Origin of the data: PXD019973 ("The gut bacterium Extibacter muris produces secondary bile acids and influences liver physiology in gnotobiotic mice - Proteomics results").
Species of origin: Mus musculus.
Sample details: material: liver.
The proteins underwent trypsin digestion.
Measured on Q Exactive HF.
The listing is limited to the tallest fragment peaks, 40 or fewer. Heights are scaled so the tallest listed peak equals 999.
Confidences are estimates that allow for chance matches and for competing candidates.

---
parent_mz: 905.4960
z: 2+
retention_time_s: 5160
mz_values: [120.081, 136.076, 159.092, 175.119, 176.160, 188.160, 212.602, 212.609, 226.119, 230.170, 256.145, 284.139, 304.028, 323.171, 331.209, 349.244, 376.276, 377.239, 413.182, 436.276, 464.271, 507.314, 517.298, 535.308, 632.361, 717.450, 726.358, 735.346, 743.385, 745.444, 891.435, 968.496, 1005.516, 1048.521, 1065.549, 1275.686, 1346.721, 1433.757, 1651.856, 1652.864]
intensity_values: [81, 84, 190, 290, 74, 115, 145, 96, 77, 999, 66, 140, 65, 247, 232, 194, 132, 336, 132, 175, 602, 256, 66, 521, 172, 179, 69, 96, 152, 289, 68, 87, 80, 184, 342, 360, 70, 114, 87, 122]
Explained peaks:
m/z 230.170: cleaved tag
m/z 464.271: b2+
m/z 535.308: b3+
m/z 1275.686: y11+
m/z 1065.549: y9+
m/z 377.239: b1+
m/z 175.119: y1+
m/z 745.444: b5+
m/z 507.314: a3+
m/z 323.171: PPQ internal
m/z 331.209: y3+
m/z 349.244: a1+
m/z 159.092: Imm-W
m/z 1048.521: y9-NH3+
m/z 717.450: a5+
m/z 436.276: a2+
m/z 632.361: b4+
m/z 743.385: y6+
m/z 284.139: PW internal
m/z 413.182: PWE internal
m/z 1433.757: y13+
m/z 735.346: PPQPWE internal
m/z 968.496: y8+
m/z 120.081: Imm-F
m/z 226.119: PQ internal
m/z 1346.721: y12+
m/z 726.358: y6-NH3+
m/z 256.145: PW-CO internal
m/z 517.298: b3-H2O+
Likeliest peptide: [+229.1629]-FSAPLPPQPWEGVR
How sure: 99%
Mods: a TMT 6/10/11-plex tag on the N-terminus
Molecular formula: C83[13C]4H129N20[15N]O21
Matched intensity: 86%
Cleavages seen: 9 of 13
Measured neutral mass: 1808.977 Da
Residues the ladder does not order: P7-Q8, P9-E11, G12-V13